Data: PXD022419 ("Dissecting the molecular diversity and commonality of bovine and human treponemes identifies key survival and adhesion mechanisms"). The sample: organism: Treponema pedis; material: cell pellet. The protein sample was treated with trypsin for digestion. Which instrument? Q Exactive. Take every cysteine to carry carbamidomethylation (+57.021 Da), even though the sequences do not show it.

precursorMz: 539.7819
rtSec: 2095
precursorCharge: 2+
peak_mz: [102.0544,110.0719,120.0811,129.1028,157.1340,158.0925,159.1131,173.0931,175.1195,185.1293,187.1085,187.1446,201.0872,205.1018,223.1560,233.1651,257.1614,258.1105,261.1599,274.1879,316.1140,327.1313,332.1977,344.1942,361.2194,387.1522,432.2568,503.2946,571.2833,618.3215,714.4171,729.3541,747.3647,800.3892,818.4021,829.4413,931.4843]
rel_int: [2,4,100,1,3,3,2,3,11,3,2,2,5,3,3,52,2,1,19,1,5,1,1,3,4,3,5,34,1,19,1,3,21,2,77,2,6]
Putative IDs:
1. FLAEDAASVR (0.99)
Monoisotopic mass: 1077.5455 Da | Explained intensity: 96% | Protein: Tyrosine--tRNA ligase (tyrS, S6A1P5) | Residues: 109-118 | Observed mass: 1077.549 Da | Order not fixed by the main ion series: none
Ion assignments:
- 120.08: imm. F
- 818.40: y8
- 233.17: a2
- 503.29: y5
- 747.36: y7
- 618.32: y6
- 261.16: b2
- 175.12: y1
- 931.48: y9
- 432.26: y4
- 316.11: internal AED
- 201.09: internal AE
- 361.22: y3
- 173.09: internal AE-CO
- 729.35: y7-H2O
- 344.19: y3-NH3
- 158.09: y1-NH3
- 185.13: internal LA
- 157.13: internal LA-CO
- 387.15: internal AEDA
- 187.11: internal SV
- 800.39: y8-H2O
- 102.05: imm. E
- 257.16: y2-NH3
- 159.11: internal SV-CO
- 274.19: y2
- 332.20: b3
- 258.11: internal DAA